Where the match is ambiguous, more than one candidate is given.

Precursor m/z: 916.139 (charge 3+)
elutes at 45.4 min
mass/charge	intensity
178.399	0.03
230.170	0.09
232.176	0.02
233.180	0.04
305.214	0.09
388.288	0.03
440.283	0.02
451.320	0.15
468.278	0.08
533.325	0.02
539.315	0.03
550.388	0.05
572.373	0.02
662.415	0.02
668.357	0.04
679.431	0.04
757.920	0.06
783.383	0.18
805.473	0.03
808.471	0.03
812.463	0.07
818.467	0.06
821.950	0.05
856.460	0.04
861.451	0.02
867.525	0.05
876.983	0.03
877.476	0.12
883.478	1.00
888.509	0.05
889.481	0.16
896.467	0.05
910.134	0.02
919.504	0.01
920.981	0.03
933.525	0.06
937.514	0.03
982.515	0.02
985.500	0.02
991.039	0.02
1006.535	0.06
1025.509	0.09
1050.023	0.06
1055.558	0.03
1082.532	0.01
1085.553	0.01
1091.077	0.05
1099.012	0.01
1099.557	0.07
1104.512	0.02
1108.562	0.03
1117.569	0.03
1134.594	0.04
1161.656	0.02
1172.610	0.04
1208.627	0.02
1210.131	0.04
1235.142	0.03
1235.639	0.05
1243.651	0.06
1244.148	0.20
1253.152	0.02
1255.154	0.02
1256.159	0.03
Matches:
* (tmtpro)-YAEDIEGK(tmtpro)QS(ph)EEEVK(tmtpro), almost certain, 99%
Matched intensity: 67%; Bonds covered: 14 of 14; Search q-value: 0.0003; Protein's organism: Homo sapiens; Neutral mass: 2745.395 Da
Identified fragments: 451.32 -> y1; 550.39 -> y2; 679.43 -> y3; 808.47 -> y4; 937.51 -> y5; 1104.51 -> y6; 861.45 -> y9 2+; 982.52 -> y11 2+; 468.28 -> b1; 539.32 -> b2; 668.36 -> b3; 783.38 -> b4; 896.47 -> b5; 1025.51 -> b6; 1082.53 -> b7; 757.92 -> b8 2+; 821.95 -> b9 2+; 1099.01 -> b13 2+; 919.50 -> y5-H2O; 1006.54 -> y6-H3PO4; 1134.59 -> y7-H3PO4; 812.46 -> y9-H3PO4 2+; 876.98 -> y10-H3PO4 2+; 933.53 -> y11-H3PO4 2+; 991.04 -> y12-H3PO4 2+; 1055.56 -> y13-H3PO4 2+; 1091.08 -> y14-H3PO4 2+; 856.46 -> b10-H3PO4 2+; 920.98 -> b11-H3PO4 2+; 985.50 -> b12-H3PO4 2+; 1050.02 -> b13-H3PO4 2+; 1099.56 -> b14-H3PO4 2+; 440.28 -> a1; 883.48 -> p-H3PO4 3+; 910.13 -> p-H2O 3+; 305.21 -> intact tag

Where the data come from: The sample is from Homo sapiens. Conditions of this sample: extract: phosphopeptide enrichment (Fe-NTA). The proteins were cleaved with trypsin. MS instrument: Orbitrap Fusion Lumos | fragmentation: HCD.